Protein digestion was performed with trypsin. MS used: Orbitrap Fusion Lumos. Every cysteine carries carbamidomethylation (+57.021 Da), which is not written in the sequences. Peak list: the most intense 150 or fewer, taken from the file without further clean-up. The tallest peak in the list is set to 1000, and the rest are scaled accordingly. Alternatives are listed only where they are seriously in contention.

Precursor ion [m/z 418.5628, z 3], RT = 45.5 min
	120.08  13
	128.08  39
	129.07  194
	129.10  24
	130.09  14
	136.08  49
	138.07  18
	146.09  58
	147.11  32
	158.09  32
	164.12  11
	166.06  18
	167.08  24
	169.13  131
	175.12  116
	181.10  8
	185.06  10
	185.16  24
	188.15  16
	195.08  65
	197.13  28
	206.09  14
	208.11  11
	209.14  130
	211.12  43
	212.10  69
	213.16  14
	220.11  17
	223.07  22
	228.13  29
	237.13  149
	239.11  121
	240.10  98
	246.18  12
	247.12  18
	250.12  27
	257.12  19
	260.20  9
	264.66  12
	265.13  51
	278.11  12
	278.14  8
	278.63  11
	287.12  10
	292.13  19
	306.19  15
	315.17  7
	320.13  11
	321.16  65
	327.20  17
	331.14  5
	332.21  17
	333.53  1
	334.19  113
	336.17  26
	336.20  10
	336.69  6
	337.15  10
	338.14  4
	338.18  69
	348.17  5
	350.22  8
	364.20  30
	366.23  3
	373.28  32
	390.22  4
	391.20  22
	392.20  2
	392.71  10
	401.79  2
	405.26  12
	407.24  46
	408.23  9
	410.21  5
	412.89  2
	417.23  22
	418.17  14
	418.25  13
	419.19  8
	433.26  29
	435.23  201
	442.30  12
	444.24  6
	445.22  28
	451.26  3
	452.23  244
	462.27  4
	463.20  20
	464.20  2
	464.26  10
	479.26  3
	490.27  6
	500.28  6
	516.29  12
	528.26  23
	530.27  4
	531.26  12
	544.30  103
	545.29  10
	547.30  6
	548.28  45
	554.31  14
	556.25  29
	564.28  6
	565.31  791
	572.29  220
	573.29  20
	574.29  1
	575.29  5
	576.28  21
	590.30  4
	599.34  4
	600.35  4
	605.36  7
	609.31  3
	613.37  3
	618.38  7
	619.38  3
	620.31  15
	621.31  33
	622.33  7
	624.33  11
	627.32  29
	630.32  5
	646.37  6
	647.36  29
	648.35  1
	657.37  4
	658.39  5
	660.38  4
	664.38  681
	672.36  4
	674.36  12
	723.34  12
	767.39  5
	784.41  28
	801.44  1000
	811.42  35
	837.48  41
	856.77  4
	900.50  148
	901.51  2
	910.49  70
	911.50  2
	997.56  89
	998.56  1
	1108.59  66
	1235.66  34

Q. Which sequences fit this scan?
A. QQPVHVLNYR (confident)

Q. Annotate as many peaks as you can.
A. 136.08: Y immonium, 158.09: y1-17, 169.13: int PV-28, 175.12: y1, 185.16: int VL-28, 197.13: int PV, 209.14: int VH-28, 213.16: int VL, 228.13: int LN, 237.13: int VH, 239.11: b2-18, 240.10: b2-17, 250.12: int NY-28, 257.12: b2, 278.11: int NY, 321.16: y2-17, 327.20: int VLN, 334.19: int PVH, 336.17: b3-18, 336.20: int VHV, 337.15: b3-17, 338.18: y2, 350.22: int HVL, 391.20: int LNY, 392.20: int LNY+i, 392.71: y6-17(2+), 433.26: int PVHV, 435.23: b4-18, 452.23: y3, 464.26: int HVLN, 547.30: y4-18, 548.28: y4-17, 565.31: y4, 572.29: b5-18, 590.30: b5, 647.36: y5-17, 660.38: int PVHVLN, 664.38: y5, 784.41: y6-17, 801.44: y6, 900.50: y7, 901.51: y7+i, 997.56: y8, 998.56: y8+i, 1108.59: y9-17

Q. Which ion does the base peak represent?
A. At m/z 801.44: y6, corresponding to the last 6 residues (HVLNYR), charge 1+.